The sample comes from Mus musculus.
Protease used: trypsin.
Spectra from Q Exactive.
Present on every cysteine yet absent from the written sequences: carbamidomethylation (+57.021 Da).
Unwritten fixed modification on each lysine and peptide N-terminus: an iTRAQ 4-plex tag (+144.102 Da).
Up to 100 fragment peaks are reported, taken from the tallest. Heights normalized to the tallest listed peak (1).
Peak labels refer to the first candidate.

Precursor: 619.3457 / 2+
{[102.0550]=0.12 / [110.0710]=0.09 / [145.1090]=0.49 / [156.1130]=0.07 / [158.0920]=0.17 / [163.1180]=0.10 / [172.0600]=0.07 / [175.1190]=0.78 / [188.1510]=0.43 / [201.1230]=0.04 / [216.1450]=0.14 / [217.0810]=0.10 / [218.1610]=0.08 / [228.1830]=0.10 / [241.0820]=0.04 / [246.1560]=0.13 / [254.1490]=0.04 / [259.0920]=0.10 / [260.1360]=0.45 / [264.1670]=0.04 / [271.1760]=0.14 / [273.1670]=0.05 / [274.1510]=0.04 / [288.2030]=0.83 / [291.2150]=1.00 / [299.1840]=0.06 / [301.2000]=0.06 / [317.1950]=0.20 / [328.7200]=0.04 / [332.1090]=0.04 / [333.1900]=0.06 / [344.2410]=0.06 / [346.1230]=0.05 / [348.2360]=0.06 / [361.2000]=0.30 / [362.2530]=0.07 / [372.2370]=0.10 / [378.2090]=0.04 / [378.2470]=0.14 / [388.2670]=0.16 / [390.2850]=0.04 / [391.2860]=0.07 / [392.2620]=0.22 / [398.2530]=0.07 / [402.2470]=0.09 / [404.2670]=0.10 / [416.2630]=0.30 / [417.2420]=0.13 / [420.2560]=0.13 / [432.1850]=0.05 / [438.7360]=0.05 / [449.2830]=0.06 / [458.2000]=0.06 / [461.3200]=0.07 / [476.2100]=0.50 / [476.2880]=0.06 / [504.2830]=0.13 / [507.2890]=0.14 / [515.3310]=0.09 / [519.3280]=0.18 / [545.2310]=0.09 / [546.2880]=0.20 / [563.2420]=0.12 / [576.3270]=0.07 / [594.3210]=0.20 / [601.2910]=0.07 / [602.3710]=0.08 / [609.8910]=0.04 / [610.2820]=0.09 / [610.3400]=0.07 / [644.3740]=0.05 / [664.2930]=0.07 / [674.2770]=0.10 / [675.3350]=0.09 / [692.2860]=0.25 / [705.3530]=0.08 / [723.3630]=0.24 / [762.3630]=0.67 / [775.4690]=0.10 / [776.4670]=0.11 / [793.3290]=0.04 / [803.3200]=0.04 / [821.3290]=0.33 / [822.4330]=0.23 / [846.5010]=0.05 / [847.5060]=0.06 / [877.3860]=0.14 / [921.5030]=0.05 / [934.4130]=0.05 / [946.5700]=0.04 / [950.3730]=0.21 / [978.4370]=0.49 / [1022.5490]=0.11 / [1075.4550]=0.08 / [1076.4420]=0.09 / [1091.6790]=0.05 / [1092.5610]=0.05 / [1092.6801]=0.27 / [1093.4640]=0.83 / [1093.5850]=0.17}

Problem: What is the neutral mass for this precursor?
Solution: 1236.677 Da, found by subtracting 1.00728 from the m/z and multiplying the difference by 2.

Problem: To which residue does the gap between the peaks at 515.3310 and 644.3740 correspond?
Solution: That is a gap of 129.0430, so it matches glutamate (E) (residue mass 129.0426).

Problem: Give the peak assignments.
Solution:
102.0550,imm. E
145.1090,tag ion
188.1510,a1
216.1450,b1
291.2150,y1
299.1840,b2-18
317.1950,b2
388.2670,a3
398.2530,b3-18
402.2470,y2-18
416.2630,b3
420.2560,y2
507.2890,y3
515.3310,b4
594.3210,y4
610.3400,prec-18^2
644.3740,b5
705.3530,y5-18
723.3630,y5
822.4330,y6
921.5030,y7
1022.5490,y8

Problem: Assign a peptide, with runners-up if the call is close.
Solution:
1) ATVVESSEK (confidence 0.99)

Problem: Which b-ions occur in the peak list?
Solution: b1, b2, b3, b4 and b5.

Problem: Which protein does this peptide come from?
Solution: 14-3-3 protein gamma (Ywhag, P61982), residues 144 to 152.